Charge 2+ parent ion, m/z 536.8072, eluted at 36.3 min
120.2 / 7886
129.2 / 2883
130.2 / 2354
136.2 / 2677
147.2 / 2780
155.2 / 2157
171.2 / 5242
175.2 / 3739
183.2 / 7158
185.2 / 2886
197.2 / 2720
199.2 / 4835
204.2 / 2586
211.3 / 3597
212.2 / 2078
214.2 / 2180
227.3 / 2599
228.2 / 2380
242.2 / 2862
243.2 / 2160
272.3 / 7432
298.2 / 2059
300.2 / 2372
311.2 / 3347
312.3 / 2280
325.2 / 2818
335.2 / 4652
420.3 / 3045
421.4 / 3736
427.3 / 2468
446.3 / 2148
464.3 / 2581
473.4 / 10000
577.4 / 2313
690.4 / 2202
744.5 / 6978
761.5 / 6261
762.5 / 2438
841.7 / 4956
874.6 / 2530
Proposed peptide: TPIALLEMGK, probability 0.99
Formula: C48H85N11O14S; Backbone bonds with an ion: 8 of 9
Assigned peaks: y1+ 147.2; y2+ 204.2; y3+ 335.2; y4+ 464.3; y5+ 577.4; y6+ 690.4; y7+ 761.5; y8+ 874.6; b2+ 199.2; b3+ 312.3; y1-H2O+ 129.2; y4-H2O+ 446.3; a2+ 171.2; y7+ iso1 762.5

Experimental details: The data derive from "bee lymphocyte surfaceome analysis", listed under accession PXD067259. Sample origin: Apis mellifera. Experimental condition: material: hemocytes; extract: cell-surface tryptic shaving peptides. The protease here was trypsin. The spectra come from Orbitrap Exploris 240, and fragmentation was by HCD. Fragment masses are of low resolution, good to about 0.5 m/z.